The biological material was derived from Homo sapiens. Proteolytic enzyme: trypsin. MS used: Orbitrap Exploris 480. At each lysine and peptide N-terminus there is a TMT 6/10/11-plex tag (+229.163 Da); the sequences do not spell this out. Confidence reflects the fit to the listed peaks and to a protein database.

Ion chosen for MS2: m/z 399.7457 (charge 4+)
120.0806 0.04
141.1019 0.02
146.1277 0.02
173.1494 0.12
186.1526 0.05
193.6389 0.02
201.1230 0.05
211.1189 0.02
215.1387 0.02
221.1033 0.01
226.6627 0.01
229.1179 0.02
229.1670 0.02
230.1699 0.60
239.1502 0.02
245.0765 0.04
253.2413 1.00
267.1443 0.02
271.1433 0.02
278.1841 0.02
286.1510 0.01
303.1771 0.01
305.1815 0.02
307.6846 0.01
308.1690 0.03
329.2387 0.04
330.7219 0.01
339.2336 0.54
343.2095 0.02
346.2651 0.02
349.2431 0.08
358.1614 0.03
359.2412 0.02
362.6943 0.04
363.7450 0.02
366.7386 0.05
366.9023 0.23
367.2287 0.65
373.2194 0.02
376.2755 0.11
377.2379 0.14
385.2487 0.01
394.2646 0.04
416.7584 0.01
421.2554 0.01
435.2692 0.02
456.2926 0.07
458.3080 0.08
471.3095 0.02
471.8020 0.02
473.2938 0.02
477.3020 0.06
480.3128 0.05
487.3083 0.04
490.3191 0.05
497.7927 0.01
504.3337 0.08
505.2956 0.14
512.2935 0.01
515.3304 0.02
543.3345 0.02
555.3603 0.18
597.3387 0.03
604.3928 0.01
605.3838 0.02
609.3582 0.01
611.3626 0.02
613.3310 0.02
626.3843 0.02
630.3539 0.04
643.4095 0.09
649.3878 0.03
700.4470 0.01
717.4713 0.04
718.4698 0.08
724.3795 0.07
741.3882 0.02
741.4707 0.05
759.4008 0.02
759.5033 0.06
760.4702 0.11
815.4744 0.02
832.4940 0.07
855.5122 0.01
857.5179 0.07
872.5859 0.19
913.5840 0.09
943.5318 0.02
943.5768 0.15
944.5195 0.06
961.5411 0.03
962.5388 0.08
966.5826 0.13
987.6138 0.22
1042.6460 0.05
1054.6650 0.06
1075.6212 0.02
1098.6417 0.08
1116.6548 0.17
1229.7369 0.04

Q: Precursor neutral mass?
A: Taking the proton mass 1.00728 off the m/z and then multiplying by 4 gives 1594.954 Da.

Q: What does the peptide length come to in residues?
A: The peptide has 9 residues.

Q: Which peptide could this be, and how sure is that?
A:
* HLEDIVRQK	almost certain

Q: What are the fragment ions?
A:
ion	m/z
y1	376.28
y2	504.33
y3++	330.72
y4	759.50
y5	872.59
y6	987.61
y7	1116.65
y8	1229.74
b1	367.23
b2	480.31
b3	609.36
b3++	305.18
b4	724.38
b4++	362.69
y2-NH3	487.31
y3-NH3	643.41
y7-H2O	1098.64
a1	339.23
int. LED	358.16
tag ion	230.17

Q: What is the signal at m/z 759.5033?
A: m/z 759.5033: y4, the last 4 residues (VRQK), charge 1+.

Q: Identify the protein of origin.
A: E3 ubiquitin-protein ligase TRIP12 (TRIP12, Q14669), residues 1751 to 1759.

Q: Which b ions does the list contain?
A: b1, b2, b3 and b4.